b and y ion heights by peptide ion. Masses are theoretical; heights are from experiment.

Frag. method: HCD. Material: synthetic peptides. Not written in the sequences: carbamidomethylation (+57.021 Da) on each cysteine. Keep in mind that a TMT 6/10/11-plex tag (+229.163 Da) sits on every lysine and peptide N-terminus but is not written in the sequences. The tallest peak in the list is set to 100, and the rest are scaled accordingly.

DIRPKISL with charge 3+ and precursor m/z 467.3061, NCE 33
219.134; 3 [y2+]
307.695; 6 [b3++]
345.197; 56 [b1+]
393.768; 1 [y5++]
458.281; 4 [b2+]
471.819; 19 [y6++]
528.361; 100 [y7++]
614.382; 2 [b3+]
786.529; 6 [y5+]

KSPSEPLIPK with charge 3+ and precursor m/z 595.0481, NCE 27
237.168; 10 [y2++]
294.218; 3 [b1++]
337.734; 7 [b2++]
376.276; 4 [y1+]
398.778; 10 [y5++]
429.776; 5 [b4++]
473.328; 97 [y2+]
494.297; 68 [b5++]
542.824; 9 [b6++]
555.342; 3 [y8++]
586.413; 14 [y3+]
598.858; 6 [y9++]
599.366; 65 [b7++]
655.908; 100 [b8++]
699.497; 3 [y4+]
796.549; 26 [y5+]
858.545; 2 [b4+]
987.588; 8 [b5+]
1109.677; 2 [y8+]
1310.808; 3 [b8+]

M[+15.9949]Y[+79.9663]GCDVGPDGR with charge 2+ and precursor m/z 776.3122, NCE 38
175.119; 15 [y1+]
232.140; 100 [y2+]
377.206; 3 [b1+]
444.220; 7 [y4+]
501.242; 16 [y5+]
600.310; 55 [y6+]
677.257; 2 [b3+]
715.337; 4 [y7+]
875.368; 2 [y8+]
932.389; 5 [y9+]
952.314; 11 [b5+]
1051.383; 3 [b6+]
1108.404; 3 [b7+]
1175.419; 4 [y10+]
1320.484; 3 [b9+]